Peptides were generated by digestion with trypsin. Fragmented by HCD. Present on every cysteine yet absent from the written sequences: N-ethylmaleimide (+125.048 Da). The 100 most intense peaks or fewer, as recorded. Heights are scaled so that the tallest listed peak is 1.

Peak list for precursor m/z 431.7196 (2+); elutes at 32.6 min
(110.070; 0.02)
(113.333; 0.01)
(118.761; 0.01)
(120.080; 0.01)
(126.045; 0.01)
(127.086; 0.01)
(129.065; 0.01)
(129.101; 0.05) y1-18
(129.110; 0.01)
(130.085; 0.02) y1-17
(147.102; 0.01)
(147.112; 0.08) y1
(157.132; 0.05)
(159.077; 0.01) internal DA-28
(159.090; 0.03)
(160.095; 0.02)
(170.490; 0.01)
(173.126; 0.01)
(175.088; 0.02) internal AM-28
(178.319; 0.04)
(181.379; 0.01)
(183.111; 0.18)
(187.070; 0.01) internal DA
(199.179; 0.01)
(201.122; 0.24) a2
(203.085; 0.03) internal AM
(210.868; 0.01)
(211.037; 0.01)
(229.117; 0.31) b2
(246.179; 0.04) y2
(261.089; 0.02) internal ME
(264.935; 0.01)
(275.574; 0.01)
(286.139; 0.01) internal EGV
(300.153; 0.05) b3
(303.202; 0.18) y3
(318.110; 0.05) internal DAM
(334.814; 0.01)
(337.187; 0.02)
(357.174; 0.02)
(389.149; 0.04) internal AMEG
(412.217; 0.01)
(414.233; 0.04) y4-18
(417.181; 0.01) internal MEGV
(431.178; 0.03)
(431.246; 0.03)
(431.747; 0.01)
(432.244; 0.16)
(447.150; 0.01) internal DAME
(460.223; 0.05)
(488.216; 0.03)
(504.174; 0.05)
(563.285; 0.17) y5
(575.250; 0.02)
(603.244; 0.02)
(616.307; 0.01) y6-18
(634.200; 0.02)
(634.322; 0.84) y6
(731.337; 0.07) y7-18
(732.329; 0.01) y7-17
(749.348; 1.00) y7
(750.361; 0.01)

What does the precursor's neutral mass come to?
In daltons, 861.425, from (m/z − 1.00728) × 2.

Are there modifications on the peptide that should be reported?
No reportable modification.

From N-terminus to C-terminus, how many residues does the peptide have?
A total of 8 residues.

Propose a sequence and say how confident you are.
LDAMEGVK [0.99]

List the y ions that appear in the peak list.
y1, y2, y3, y5, y6 and y7.

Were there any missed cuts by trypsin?
No site was missed.